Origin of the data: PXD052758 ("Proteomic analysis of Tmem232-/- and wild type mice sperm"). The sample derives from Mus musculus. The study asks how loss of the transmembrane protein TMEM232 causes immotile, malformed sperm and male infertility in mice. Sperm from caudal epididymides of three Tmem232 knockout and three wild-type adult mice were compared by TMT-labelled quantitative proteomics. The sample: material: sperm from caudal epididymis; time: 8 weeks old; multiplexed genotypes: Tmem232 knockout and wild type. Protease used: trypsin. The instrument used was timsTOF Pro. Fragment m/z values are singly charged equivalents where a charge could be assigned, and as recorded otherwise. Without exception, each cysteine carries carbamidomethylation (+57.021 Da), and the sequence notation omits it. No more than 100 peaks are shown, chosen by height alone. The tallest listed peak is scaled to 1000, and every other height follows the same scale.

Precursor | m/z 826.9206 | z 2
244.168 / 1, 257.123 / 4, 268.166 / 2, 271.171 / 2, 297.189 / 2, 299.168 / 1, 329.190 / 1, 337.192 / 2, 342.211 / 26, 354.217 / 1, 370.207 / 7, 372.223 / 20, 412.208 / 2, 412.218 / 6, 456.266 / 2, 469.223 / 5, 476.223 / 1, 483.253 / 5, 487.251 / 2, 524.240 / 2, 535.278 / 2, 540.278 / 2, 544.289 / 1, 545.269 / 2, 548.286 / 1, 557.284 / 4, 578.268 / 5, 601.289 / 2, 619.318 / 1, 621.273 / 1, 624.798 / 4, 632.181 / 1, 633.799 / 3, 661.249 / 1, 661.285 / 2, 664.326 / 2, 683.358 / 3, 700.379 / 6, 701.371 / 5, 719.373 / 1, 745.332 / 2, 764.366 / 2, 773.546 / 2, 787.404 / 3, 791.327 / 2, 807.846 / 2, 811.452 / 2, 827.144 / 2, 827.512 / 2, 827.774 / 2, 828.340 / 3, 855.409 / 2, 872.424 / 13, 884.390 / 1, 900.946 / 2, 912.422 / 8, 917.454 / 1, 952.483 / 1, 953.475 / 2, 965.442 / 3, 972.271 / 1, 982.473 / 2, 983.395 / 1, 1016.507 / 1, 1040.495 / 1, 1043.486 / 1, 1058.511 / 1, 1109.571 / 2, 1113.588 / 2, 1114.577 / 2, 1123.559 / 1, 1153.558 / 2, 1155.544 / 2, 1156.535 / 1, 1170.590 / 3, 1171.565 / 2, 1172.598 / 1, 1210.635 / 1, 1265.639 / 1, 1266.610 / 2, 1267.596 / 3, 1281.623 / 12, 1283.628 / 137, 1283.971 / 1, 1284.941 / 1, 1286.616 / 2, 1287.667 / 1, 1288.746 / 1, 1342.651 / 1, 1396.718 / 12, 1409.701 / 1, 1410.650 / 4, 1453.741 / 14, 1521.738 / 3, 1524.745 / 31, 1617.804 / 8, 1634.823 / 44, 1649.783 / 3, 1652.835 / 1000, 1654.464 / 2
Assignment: QALGLGHCPVFTQPK [low, 60%]
Observed mass: 1651.827 Da
Peak annotations: 244.168 y2; 372.223 y3; 557.284 y9++; 1170.590 y10; 1453.741 y13; 370.207 b4; 1281.623 b12; 1409.701 b13; 1153.558 y10-NH3; 1265.639 y11-H2O; 1266.610 y11-NH3; 1016.507 b10-NH3; 342.211 a4